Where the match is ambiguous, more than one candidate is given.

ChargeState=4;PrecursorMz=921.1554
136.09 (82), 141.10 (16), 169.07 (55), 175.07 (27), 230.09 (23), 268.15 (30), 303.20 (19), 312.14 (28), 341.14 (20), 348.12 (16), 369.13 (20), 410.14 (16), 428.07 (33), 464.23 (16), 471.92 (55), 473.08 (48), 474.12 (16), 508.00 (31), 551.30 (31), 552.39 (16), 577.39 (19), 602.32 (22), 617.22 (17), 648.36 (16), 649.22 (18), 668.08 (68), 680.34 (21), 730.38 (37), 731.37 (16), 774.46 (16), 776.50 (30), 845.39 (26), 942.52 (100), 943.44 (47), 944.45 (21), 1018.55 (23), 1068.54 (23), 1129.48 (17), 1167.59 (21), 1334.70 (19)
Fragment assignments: -
Sequence: none found

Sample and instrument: Sample species: Mus musculus. MS/MS acquired on Orbitrap Fusion Lumos. Expect fragment mass errors of up to 0.5 m/z.